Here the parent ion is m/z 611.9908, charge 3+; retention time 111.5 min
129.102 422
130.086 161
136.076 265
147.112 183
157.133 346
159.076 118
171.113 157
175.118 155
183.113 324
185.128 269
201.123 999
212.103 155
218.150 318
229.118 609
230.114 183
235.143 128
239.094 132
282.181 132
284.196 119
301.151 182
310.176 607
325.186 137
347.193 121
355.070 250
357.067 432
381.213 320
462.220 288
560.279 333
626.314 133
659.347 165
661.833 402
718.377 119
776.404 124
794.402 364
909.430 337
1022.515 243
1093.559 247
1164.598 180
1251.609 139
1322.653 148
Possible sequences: {"EVVAIASAALDGFKN[+0.9840]EAK": 0.99}
Calculated monoisotopic mass: 1832.9520 Da
Precursor error: -0.8 ppm
Share of listed intensity explained: 77%
Backbone bonds with an ion: 13 of 17
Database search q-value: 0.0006
Residues whose order the peaks leave open: E1-V2, V3-A4, G12-K14
Matched peaks:
- 147.112: y1
- 218.150: y2
- 347.193: y3
- 462.220: y4
- 794.402: y7
- 909.430: y8
- 1022.515: y9
- 1093.559: y10
- 1164.598: y11
- 1251.609: y12
- 626.314: y12(2+)
- 1322.653: y13
- 661.833: y13(2+)
- 718.377: y14(2+)
- 229.118: b2
- 129.102: y1-18
- 130.086: y1-17
- 776.404: y7-18
- 310.176: b3-18
- 381.213: b4-18
- 201.123: a2
- 157.133: AI-28 internal
- 159.076: AS internal
- 171.113: VA internal
- 185.128: AI internal
- 212.103: ASA-18 internal
- 230.114: ASA internal
- 284.196: VAI internal
- 301.151: ASAA internal

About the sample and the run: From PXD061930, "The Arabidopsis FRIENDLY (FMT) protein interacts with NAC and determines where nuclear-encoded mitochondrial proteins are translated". The analysed material came from Arabidopsis thaliana. Recorded for this sample: material: seedlings; time: 8 days growth, 6 h biotin labelling; medium: liquid medium; extract: streptavidin-purified biotinylated proteins, on-bead trypsin digest. Enzyme used for proteolysis: trypsin. MS used: Q Exactive Plus.